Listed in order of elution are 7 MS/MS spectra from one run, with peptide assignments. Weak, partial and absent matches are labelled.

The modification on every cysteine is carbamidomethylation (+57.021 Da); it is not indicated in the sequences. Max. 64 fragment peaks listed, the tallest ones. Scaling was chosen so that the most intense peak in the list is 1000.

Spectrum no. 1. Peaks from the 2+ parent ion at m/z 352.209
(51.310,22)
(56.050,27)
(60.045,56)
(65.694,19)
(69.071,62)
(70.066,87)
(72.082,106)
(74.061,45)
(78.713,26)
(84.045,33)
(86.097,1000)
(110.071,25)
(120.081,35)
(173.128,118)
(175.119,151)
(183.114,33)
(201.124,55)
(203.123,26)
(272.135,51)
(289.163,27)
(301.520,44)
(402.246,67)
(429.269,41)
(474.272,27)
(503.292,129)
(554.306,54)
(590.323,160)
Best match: LSTVAGR
Certainty: likely, 75%
Close rivals: none in contention
Peak annotations:
175.119 → y1
402.246 → y4
503.292 → y5
590.323 → y6
201.124 → b2
183.114 → b2-18
173.128 → a2
60.045 → imm(S)
72.082 → imm(V)
74.061 → imm(T)
86.097 → imm(L/I)

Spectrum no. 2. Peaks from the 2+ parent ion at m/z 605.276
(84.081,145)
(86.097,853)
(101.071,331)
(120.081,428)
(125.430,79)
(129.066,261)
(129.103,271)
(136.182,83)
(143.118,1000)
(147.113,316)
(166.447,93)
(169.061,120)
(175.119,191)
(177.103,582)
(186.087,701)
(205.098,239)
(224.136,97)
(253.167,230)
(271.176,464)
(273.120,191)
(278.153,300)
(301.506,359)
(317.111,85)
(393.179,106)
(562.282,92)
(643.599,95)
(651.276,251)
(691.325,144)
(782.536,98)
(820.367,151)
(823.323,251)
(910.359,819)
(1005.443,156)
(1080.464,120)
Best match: GFGQEEQETGK
Certainty: probable, 90%
Close rivals: none in contention
PTMs: none
From protein: ABC transporter ATP-binding protein/permease (OGH68_12480, A0ABY6I5E4)
Order taken from the database: G1-F2, G3-Q4, Q7-G10
Peak annotations:
147.113 → y1
562.282 → y5
691.325 → y6
820.367 → y7
1005.443 → y9
205.098 → b2
129.103 → y1-18
177.103 → a2
84.081 → imm(K-17)
101.071 → imm(Q)
120.081 → imm(F)

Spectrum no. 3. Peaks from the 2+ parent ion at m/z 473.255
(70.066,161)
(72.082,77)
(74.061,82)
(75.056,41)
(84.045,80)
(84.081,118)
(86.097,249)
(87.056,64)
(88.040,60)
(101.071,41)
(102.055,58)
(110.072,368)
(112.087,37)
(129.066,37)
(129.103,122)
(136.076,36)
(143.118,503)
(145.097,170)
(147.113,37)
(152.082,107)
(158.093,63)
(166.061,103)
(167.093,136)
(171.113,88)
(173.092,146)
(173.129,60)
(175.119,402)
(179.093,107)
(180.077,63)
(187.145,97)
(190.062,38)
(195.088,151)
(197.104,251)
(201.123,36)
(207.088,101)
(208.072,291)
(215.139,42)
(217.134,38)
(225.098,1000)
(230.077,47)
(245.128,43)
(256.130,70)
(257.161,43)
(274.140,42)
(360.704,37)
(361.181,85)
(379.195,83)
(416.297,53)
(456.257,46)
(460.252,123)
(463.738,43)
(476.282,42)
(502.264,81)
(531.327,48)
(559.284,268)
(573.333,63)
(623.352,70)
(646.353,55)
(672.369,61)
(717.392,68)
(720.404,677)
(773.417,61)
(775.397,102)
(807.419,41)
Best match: TATLGPTER
Certainty: probable, 85%
Close rivals: none in contention
PTMs: none
Order taken from the database: T1-A2, P6-E8
Peak annotations:
175.119 → y1
502.264 → y4
559.284 → y5
672.369 → y6
773.417 → y7
173.092 → b2
274.140 → b3
158.093 → y1-17
256.130 → b3-18
74.061 → a1
145.097 → a2
70.066 → imm(P)
84.045 → imm(E-18)
86.097 → imm(L/I)
102.055 → imm(E)
112.087 → imm(R-17)

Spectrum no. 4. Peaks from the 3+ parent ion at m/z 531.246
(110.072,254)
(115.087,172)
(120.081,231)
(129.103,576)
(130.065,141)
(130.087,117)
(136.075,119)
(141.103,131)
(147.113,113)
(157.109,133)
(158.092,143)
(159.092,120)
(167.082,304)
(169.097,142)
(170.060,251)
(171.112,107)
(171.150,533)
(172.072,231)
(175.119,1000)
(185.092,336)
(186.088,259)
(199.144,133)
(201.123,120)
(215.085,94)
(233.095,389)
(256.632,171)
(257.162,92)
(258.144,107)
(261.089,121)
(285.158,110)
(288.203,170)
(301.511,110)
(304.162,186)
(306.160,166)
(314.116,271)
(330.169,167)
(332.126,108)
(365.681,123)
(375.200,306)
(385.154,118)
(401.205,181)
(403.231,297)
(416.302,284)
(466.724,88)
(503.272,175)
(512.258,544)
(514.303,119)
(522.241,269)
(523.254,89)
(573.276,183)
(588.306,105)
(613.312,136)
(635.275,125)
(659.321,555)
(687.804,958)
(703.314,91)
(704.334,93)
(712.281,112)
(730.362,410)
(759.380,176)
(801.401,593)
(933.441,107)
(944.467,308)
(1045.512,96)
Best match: not identified

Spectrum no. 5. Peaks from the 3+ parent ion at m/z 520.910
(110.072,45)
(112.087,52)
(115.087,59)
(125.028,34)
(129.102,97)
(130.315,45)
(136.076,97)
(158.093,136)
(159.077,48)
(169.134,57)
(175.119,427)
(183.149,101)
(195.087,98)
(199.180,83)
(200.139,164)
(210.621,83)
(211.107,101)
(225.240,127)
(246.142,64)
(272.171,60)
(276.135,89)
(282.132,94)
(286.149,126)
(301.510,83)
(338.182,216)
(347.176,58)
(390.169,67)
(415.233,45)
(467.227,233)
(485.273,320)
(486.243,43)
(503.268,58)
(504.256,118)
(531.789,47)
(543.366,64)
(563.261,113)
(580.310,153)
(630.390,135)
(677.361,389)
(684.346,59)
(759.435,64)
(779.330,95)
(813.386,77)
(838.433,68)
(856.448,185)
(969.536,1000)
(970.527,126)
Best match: unassigned

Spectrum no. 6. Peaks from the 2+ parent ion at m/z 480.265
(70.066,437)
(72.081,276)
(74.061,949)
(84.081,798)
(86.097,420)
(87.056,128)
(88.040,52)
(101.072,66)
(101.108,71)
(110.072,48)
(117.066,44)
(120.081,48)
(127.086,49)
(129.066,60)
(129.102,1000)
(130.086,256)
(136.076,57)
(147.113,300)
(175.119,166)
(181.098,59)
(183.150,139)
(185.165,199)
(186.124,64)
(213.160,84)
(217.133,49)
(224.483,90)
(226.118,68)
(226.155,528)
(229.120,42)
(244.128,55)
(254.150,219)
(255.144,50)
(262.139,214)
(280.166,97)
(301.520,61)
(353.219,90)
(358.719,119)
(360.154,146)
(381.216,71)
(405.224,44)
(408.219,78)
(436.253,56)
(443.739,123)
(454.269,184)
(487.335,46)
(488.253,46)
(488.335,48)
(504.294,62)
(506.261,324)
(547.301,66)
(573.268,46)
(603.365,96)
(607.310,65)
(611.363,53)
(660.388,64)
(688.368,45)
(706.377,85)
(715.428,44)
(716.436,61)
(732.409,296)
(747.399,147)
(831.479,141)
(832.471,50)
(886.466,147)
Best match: unknown

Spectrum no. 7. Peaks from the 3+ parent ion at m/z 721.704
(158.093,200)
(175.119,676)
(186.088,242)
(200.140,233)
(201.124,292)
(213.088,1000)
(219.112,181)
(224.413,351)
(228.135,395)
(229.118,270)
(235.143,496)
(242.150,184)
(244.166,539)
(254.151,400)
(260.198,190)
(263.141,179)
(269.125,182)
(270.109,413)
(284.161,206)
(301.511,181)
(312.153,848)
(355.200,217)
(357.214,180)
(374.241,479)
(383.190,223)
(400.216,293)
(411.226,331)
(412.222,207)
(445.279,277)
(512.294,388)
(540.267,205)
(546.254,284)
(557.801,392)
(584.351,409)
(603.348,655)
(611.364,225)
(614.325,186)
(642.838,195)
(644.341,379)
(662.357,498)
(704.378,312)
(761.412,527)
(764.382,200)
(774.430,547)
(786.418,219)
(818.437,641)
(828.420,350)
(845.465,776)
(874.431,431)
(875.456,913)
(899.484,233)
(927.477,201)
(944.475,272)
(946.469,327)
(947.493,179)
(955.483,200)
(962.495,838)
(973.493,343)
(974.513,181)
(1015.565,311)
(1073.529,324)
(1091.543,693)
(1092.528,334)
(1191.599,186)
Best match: none found

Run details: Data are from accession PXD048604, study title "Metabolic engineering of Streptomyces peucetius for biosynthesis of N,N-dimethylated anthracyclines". Organism of origin: Streptomyces peucetius subsp. caesius. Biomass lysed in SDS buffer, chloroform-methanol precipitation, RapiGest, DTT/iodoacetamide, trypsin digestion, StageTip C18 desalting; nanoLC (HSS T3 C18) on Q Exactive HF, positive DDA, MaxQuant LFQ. The peptides result from digestion with trypsin. Spectra were acquired by HCD fragmentation; the instrument was Q Exactive HF.